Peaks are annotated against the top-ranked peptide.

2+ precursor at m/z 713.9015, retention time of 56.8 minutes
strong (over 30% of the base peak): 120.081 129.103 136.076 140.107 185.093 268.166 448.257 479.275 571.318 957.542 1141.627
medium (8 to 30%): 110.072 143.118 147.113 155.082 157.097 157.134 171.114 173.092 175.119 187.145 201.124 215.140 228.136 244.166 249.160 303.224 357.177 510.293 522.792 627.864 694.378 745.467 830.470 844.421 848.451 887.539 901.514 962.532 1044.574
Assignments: {"y1": 147.11, "y4": 448.26, "y6": 745.47, "y8": 957.54, "y8^2+": 479.28, "y9": 1044.57, "y9^2+": 522.79, "y10": 1141.63, "y10^2+": 571.32, "y11^2+": 627.86, "b2": 173.09, "y1-18": 129.10, "b2-18": 155.08, "b3-18": 268.17, "b8-18": 848.45, "int(PS-28)": 157.10, "int(PS)": 185.09, "int(TL-28)": 187.15, "int(TL)": 215.14, "int(PDK[Propionyl]L)": 510.29, "int(PSPDK[Propionyl]L)": 694.38, "immonium F": 120.08}
Likeliest peptide: ATLPSPDK[Propionyl]LPGFK
Est. probability: 0.90
Competing matches: none
Mods: propionylation on K8
Calculated monoisotopic mass: 1425.7868 Da
Backbone bonds with an ion: 7 of 12
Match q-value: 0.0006
Protein's organism: Homo sapiens
Order not fixed by the main ion series: A1-T2, P6-D7, K8-L9, P10-F12

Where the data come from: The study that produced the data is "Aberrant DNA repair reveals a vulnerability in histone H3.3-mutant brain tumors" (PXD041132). Derived from Homo sapiens. The sample: strain: U2OS; material: cells (histone gel bands from total extract). Protein cleavage by trypsin. These are HCD spectra acquired on Q Exactive HF.